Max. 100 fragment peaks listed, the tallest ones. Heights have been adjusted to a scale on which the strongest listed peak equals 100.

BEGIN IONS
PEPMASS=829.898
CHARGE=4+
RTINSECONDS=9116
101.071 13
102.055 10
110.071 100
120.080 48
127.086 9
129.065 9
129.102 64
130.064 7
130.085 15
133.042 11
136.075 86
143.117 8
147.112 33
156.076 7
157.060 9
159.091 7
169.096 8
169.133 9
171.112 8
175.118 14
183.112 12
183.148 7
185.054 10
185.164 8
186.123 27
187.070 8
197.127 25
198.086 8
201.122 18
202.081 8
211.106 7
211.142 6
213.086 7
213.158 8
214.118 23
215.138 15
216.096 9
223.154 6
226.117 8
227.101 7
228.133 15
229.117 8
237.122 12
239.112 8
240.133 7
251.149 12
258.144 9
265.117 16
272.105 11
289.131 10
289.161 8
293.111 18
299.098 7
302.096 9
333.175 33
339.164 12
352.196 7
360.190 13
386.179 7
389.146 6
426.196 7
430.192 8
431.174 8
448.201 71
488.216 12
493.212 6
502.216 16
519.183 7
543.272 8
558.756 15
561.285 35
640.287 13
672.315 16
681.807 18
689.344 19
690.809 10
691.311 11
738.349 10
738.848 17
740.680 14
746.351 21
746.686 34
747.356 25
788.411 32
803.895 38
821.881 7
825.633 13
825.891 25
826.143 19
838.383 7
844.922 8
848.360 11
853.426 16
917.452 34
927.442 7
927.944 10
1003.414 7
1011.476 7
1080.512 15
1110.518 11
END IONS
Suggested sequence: C(+57.02)KDDVFTHLYTLIVNSDNTYEVQIN(+0.98)GEK
Probability correct: 99%
Theoretical neutral mass: 3315.5605 Da
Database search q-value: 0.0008
Residues the ladder does not order: C1-K2, V5-H8, N15-D17, N18-T19, G26-E27
Marked peaks: 101.07: immonium Q, 102.06: immonium E, 110.07: immonium H, 120.08: immonium F, 129.10: y1-H2O, 130.09: y1-NH3, 133.04: a1, 136.08: immonium Y, 147.11: y1, 185.16: internal-IV-CO, 186.12: internal-VN-CO, 187.07: internal-GE, 197.13: internal-TL-H2O, 198.09: internal-NT-H2O, 201.12: internal-EV-CO, 202.08: internal-NS, 211.11: internal-EV-H2O, 213.16: internal-IV, 214.12: internal-VN, 215.14: internal-TL, 216.10: internal-NT, 223.15: internal-HL-CO, 228.13: internal-VQ, 229.12: internal-EV, 237.12: internal-YT-CO, 239.11: internal-TH, 251.15: internal-HL, 258.14: y2-H2O, 265.12: internal-YT, 272.11: b2-NH3, 289.13: b2, 293.11: internal-YE, 302.10: internal-N(+0.98)GE, 333.18: y3, 352.20: internal-THL, 386.18: internal-FTH, 430.19: y4-H2O, 431.17: y4-NH3, 448.20: y4, 493.21: b8-H2O(2+), 502.22: b8(2+), 519.18: b4, 543.27: y5-H2O, 558.76: b9(2+), 561.29: y5, 640.29: b10(2+), 672.32: y6-NH3, 681.81: b11-H2O(2+), 689.34: y6, 690.81: b11(2+), 691.31: b11(2+) 13C, 738.35: b12-H2O(2+), 746.35: b19(3+), 746.69: b19(3+) 13C, 747.36: b12(2+), 788.41: y7, 803.90: b13(2+), 825.63: parent-NH3(4+), 825.89: parent-NH3(4+) 13C, 826.14: parent-NH3(4+) 13C2, 844.92: b14-NH3(2+), 848.36: b7-H2O, 853.43: b14(2+), 917.45: y8, 1003.41: b8, 1011.48: b17(2+), 1080.51: y9, 1110.52: b19-NH3(2+)

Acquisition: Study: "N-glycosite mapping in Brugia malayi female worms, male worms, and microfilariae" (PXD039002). Sampled organism(s): Brugia malayi. Sample details: material: microfilariae; time: microfilariae; treatment: PNGase F deglycosylation in 18O water; extract: total tryptic peptides (no enrichment). Digestion: trypsin. Instrument: Q Exactive; fragmentation: HCD.